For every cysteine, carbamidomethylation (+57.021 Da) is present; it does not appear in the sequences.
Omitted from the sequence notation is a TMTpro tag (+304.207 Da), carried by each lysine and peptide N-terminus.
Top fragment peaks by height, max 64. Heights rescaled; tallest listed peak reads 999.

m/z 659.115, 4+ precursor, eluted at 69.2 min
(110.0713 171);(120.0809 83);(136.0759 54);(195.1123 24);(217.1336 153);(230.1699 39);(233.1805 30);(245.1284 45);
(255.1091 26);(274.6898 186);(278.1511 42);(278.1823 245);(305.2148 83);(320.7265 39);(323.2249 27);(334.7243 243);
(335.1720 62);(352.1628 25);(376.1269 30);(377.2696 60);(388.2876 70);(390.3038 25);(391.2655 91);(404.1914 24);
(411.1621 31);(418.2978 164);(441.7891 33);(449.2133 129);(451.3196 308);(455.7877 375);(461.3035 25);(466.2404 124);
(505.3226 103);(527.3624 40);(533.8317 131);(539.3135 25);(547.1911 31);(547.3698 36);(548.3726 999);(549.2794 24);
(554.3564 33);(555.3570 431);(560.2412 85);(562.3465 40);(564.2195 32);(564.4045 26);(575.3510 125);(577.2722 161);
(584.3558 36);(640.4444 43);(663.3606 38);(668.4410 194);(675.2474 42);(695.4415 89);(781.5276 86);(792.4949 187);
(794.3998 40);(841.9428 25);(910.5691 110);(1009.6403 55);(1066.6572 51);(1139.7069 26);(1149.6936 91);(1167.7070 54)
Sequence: LHIIEVGTPPT[Phospho]GNQPFPK
Estimated confidence: favoured, 75%
Runners-up: LHIIEVGT[Phospho]PPTGNQPFPK, outside chance, 25%
The doubt is over which residue is modified.
Precursor neutral mass: 2632.431 Da
Matched peaks (first sequence):
y2 548.3726
b2 555.3570
b5²⁺ 455.7877
y1 451.3196
b2²⁺ 278.1823
b3²⁺ 334.7243
b3 668.4410
y4 792.4949
y2²⁺ 274.6898
imm H 110.0713
b1 418.2978
int. PF-CO 217.1336
b7²⁺ 533.8317
b8-H2O²⁺ 575.3510
b5 910.5691
b6²⁺ 505.3226
b8-H2O 1149.6936
b4²⁺ 391.2655
y3 695.4415
b4 781.5276
tag ion 305.2148
imm F 120.0809
b6 1009.6403
b8 1167.7070
b7 1066.6572
int. PF 245.1284
a3 640.4444
int. PPT[Phospho]GNQ 675.2474
a2 527.3624
b8²⁺ 584.3558
int. PPT[Phospho]GN 547.1911
int. PPT[Phospho] 376.1269
a8 1139.7069
a1 390.3038
int. PP 195.1123

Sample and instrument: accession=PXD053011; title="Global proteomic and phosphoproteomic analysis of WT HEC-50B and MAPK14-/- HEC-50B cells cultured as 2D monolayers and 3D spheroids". Biological source: Homo sapiens. Conditions of this sample: strain: HEC-50B; material: cells; time: 12 days culture; extract: phosphopeptides (Fe-NTA enrichment); mixed conditions: wild type and MAPK14 knockout, 2D monolayer and 3D spheroid; fraction: 2. Proteolysis: trypsin. The spectra come from Orbitrap Exploris 480, and fragmentation was by HCD.